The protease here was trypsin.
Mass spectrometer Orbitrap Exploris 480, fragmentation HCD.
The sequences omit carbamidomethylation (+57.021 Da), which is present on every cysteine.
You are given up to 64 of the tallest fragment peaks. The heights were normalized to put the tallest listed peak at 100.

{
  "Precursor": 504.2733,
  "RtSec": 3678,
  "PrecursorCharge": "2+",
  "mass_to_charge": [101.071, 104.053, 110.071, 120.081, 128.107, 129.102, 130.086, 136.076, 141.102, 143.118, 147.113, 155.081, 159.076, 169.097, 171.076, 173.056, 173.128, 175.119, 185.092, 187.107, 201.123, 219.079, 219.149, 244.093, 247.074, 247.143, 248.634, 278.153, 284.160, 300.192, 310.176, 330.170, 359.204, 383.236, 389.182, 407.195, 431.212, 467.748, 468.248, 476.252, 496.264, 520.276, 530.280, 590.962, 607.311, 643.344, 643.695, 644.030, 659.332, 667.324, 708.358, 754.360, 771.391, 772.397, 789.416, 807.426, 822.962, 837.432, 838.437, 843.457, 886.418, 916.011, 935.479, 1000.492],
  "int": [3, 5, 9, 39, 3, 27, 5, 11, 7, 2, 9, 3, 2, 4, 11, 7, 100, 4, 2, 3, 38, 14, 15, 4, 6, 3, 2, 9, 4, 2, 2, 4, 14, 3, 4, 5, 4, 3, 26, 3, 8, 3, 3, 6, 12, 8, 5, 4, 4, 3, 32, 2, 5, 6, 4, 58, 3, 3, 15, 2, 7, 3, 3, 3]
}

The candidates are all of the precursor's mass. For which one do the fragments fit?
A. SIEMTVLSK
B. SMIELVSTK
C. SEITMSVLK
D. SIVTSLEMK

D, namely SIVTSLEMK. How many b and y ions match? 4 for A, 2 for B, 3 for C and 9 for D.

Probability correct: 0.99
Identified fragments:
  147.11 y1
  278.15 y2
  407.20 y3
  520.28 y4
  607.31 y5
  708.36 y6
  807.43 y7
  201.12 b2
  300.19 b3
  129.10 y1-H2O
  130.09 y1-NH3
  389.18 y3-H2O
  789.42 y7-H2O
  173.13 a2
  431.21 int(TSLE)
  104.05 immonium M
Probably co-isolated: FVGTGEKLDAIDQFHPSR, charge 4, m/z 505.01; its peaks: y1 175.12, b2 247.14, y3 359.20, y4 496.26, y6 771.39, y7 886.42